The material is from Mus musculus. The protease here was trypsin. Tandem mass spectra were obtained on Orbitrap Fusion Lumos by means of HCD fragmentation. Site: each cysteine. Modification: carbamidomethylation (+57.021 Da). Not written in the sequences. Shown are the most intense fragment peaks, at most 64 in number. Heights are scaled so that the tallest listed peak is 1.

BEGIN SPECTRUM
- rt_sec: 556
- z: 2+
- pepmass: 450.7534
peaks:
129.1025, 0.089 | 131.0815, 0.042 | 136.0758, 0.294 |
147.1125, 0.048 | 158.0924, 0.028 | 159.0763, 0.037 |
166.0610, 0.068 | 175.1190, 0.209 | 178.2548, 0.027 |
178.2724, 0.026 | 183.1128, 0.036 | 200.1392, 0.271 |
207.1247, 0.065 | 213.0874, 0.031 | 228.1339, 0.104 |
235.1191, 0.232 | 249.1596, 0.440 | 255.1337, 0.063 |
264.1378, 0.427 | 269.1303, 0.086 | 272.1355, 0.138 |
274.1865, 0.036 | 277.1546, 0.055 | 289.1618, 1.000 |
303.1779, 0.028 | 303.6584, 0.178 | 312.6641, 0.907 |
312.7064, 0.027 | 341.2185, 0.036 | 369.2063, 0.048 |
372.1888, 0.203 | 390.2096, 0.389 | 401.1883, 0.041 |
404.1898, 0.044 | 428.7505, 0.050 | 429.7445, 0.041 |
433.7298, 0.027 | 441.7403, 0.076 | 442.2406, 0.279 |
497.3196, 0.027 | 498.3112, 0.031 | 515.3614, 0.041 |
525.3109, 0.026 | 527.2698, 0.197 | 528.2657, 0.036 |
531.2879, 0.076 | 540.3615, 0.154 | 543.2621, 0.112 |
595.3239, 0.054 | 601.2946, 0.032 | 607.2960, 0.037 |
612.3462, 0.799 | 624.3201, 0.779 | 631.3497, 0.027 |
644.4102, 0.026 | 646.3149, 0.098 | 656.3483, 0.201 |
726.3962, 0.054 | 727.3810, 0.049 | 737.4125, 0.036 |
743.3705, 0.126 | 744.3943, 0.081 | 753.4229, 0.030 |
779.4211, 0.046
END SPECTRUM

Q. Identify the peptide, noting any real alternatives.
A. NLIRDNR (prob. 98%)

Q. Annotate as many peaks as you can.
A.
  289.1618 y2
  612.3462 b5
  442.2406 precursor-NH3 2+
  200.1392 a2
  175.1190 y1
  656.3483 y5-NH3
  272.1355 y2-NH3
  543.2621 y4-NH3
  228.1339 b2
  595.3239 b5-NH3
  726.3962 b6
  404.1898 y3
  341.2185 b3
  158.0924 y1-NH3
  497.3196 b4

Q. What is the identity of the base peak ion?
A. The ion observed at m/z 289.1618 is y2. It represents the last 2 residues (NR), charge 1+.

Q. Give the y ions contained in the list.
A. y1, y2 and y3.